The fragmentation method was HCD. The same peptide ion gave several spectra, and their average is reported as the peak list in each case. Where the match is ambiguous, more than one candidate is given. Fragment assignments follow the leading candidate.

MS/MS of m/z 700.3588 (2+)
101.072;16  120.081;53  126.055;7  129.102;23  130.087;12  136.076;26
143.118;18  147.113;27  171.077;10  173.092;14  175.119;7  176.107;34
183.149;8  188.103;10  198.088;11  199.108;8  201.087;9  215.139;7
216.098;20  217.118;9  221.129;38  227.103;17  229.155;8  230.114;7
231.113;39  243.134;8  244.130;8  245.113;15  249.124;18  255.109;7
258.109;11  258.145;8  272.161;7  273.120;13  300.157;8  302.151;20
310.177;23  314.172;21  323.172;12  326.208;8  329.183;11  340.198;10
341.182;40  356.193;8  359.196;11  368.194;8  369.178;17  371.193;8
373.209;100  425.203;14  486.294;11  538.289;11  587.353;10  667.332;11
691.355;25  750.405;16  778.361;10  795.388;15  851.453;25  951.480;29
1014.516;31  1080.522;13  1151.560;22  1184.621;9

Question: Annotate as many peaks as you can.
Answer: y1 +K (147.113) | y3 +PE (373.209) | y4 +L (486.294) | y6 +YT (750.405) | y7 +T (851.453) | y8 +Y (1014.516) | y10 +GI (1184.621) | b2 +QS (216.098) | b3 +G (273.120) | y1-H2O (129.102) | y1-NH3 (130.087) | y2-H2O (258.145) | b2-H2O (198.088) | b3-H2O (255.109) | b4-H2O (368.194) | b4-NH3 (369.178) | a1 (101.072) | a2 (188.103) | prec-H2O++ (691.355) | Y immonium (136.076)

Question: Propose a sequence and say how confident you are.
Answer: QSGIYTYTLPEK (secure)

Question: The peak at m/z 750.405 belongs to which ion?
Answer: The ion y6 accounts for m/z 750.405: the last 6 residues (YTLPEK), charge 1+.

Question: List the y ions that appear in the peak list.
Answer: y1, y3, y4, y6, y7, y8 and y10.

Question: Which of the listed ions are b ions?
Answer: b2 and b3.

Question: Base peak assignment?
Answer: m/z 373.209 represents y3, namely the last 3 residues (PEK), charge 1+.